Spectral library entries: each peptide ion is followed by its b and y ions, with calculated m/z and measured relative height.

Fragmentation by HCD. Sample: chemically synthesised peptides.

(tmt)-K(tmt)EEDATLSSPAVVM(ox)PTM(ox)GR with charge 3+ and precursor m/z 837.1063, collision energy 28
358.739 (38) [b2^2]
362.659 (25) [y6^2]
412.194 (13) [y7^2]
423.260 (63) [b3^2]
480.774 (519) [b4^2]
516.292 (114) [b5^2]
545.773 (316) [y10^2]
566.816 (417) [b6^2]
577.276 (240) [y5]
589.289 (51) [y11^2]
623.358 (569) [b7^2]
666.874 (557) [b8^2]
710.390 (809) [b9^2]
724.312 (126) [y6]
758.917 (25) [b10^2]
794.435 (999) [b11^2]
823.380 (177) [y7]
843.969 (303) [b12^2]
893.504 (190) [b13^2]
922.448 (51) [y8]
960.540 (25) [b4]
967.021 (63) [b14^2]
993.486 (38) [y9]
1031.577 (25) [b5]
1090.538 (253) [y10]
1132.625 (38) [b6]
1177.570 (76) [y11]
1245.709 (38) [b7]
1264.602 (76) [y12]
1332.741 (38) [b8]
1377.687 (13) [y13]
1419.773 (63) [b9]
1549.771 (13) [y15]

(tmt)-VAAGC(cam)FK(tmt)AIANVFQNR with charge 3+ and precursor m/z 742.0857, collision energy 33
175.119 (639) [y1]
289.162 (130) [y2]
329.239 (949) [b1]
400.276 (440) [b2]
417.220 (120) [y3]
471.313 (260) [b3]
528.334 (120) [b4]
564.289 (230) [y4]
596.849 (839) [b7^2]
632.368 (989) [b8^2]
663.357 (290) [y5]
688.910 (999) [b9^2]
695.412 (300) [y10^2]
724.428 (879) [b10^2]
768.946 (200) [y11^2]
777.400 (260) [y6]
781.450 (859) [b11^2]
830.984 (749) [b12^2]
835.433 (60) [b6]
848.437 (509) [y7]
848.961 (140) [y12^2]
877.472 (320) [y13^2]
904.518 (390) [b13^2]
912.991 (380) [y14^2]
948.509 (949) [y15^2]
961.521 (270) [y8]
968.548 (160) [b14^2]
1025.569 (330) [b15^2]
1032.558 (370) [y9]

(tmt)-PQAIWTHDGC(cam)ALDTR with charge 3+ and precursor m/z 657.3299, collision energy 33
175.119 (70) [y1]
276.167 (999) [y2]
391.194 (30) [y3]
455.282 (60) [b2]
504.278 (20) [y4]
522.730 (190) [y9^2]
526.319 (230) [b3]
532.298 (40) [b7^2]
573.254 (60) [y10^2]
575.315 (40) [y5]
589.811 (190) [b8^2]
618.322 (60) [b9^2]
639.403 (380) [b4]
666.294 (20) [y11^2]
698.337 (70) [b10^2]
733.856 (80) [b11^2]
735.345 (30) [y6]
790.398 (30) [b12^2]
792.367 (240) [y7]
825.482 (180) [b5]
847.912 (240) [b13^2]
907.394 (260) [y8]
926.530 (180) [b6]
1044.453 (100) [y9]
1145.500 (50) [y10]
1331.580 (20) [y11]

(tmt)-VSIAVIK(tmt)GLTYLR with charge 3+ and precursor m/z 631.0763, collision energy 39
175.119 (999) [y1]
288.203 (60) [y2]
329.239 (500) [b1]
416.271 (250) [b2]
451.266 (60) [y3]
529.355 (190) [b3]
540.342 (110) [y7^2]
552.314 (70) [y4]
585.405 (350) [b7^2]
596.884 (150) [y8^2]
600.392 (330) [b4]
613.915 (300) [b8^2]
646.419 (120) [y9^2]
665.398 (30) [y5]
670.458 (270) [b9^2]
681.937 (190) [y10^2]
699.460 (260) [b5]
720.981 (370) [b10^2]
722.420 (190) [y6]
738.479 (100) [y11^2]
781.995 (500) [y12^2]
802.513 (190) [b11^2]
812.544 (60) [b6]
859.055 (200) [b12^2]
1079.677 (50) [y7]
1192.761 (40) [y8]
1291.830 (20) [y9]
1362.867 (20) [y10]

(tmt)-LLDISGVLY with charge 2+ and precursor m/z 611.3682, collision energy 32
182.081 (110) [y1]
295.165 (190) [y2]
343.254 (10) [b1]
456.338 (30) [b2]
571.365 (180) [b3]
684.449 (100) [b4]
771.481 (70) [b5]
828.503 (999) [b6]
927.571 (779) [b7]
1040.655 (80) [b8]

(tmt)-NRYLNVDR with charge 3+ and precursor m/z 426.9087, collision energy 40
175.119 (999) [y1]
250.661 (220) [b2^2]
290.146 (140) [y2]
332.192 (60) [b3^2]
344.213 (170) [b1]
388.734 (60) [b4^2]
389.214 (120) [y3]
445.756 (210) [b5^2]
495.290 (20) [b6^2]
500.314 (20) [b2]
503.257 (300) [y4]
552.804 (60) [b7^2]
616.341 (180) [y5]
663.378 (10) [b3]
776.462 (20) [b4]
779.405 (100) [y6]
890.505 (30) [b5]

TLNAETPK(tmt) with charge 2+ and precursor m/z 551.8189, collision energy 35
215.139 (180) [b2]
329.182 (110) [b3]
376.276 (170) [y1]
400.219 (70) [b4]
473.328 (999) [y2]
529.262 (20) [b5]
574.376 (360) [y3]
703.419 (270) [y4]
774.456 (130) [y5]
888.499 (110) [y6]

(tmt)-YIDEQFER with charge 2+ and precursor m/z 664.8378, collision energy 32
175.119 (529) [y1]
304.162 (60) [y2]
393.234 (300) [b1]
451.230 (40) [y3]
506.318 (180) [b2]
579.289 (260) [y4]
621.345 (999) [b3]
708.331 (979) [y5]
750.387 (470) [b4]
823.358 (220) [y6]
878.446 (649) [b5]
936.442 (390) [y7]
1025.514 (280) [b6]
1154.557 (390) [b7]

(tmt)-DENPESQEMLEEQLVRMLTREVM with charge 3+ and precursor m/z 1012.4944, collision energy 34
150.058 (130) [y1]
249.127 (70) [y2]
345.197 (549) [b1]
474.240 (509) [b2]
534.270 (90) [y4]
588.283 (999) [b3]
624.352 (70) [y10^2]
635.318 (90) [y5]
688.381 (559) [y11^2]
748.402 (90) [y6]
752.902 (400) [y12^2]
814.378 (480) [b5]
817.424 (70) [y13^2]
873.966 (60) [y14^2]
879.443 (180) [y7]
901.410 (220) [b6]
939.486 (290) [y15^2]
1004.007 (120) [y16^2]
1029.469 (140) [b7]
1068.036 (100) [y17^2]
1079.020 (140) [b16^2]
1111.552 (360) [y18^2]
1144.540 (80) [b17^2]
1158.511 (360) [b8]
1176.074 (60) [y19^2]
1201.083 (130) [b18^2]
1224.600 (809) [y20^2]
1251.606 (70) [b19^2]
1281.622 (430) [y21^2]
1289.552 (170) [b9]
1346.143 (370) [y22^2]
1375.755 (60) [y11]
1402.636 (60) [b10]

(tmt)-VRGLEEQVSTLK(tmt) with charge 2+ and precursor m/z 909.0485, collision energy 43
329.239 (589) [b1]
376.276 (999) [y1]
457.269 (130) [b6^2]
485.340 (330) [b2]
489.360 (340) [y2]
521.298 (230) [b7^2]
542.361 (60) [b3]
570.832 (60) [b8^2]
590.407 (210) [y3]
655.445 (110) [b4]
677.440 (270) [y4]
776.508 (70) [y5]
784.488 (360) [b5]
904.567 (50) [y6]
913.530 (480) [b6]
1041.589 (160) [b7]

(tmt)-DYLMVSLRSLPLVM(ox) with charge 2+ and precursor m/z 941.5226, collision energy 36
166.053 (250) [y1]
265.122 (200) [y2]
345.197 (999) [b1]
475.258 (200) [y4]
508.260 (500) [b2]
604.339 (150) [b8^2]
621.345 (500) [b3]
647.855 (400) [b9^2]
704.397 (400) [b10^2]
752.385 (649) [b4]
752.923 (450) [b11^2]
809.465 (999) [b12^2]
851.453 (500) [b5]
859.000 (849) [b13^2]

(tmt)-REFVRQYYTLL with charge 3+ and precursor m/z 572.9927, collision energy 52
132.102 (440) [y1]
193.639 (190) [b1^2]
245.186 (70) [y2]
258.161 (170) [b2^2]
331.695 (210) [b3^2]
381.229 (170) [b4^2]
386.271 (190) [b1]
459.280 (999) [b5^2]
523.309 (150) [b6^2]
604.841 (100) [b7^2]
662.382 (100) [b3]
761.451 (220) [b4]
917.552 (110) [b5]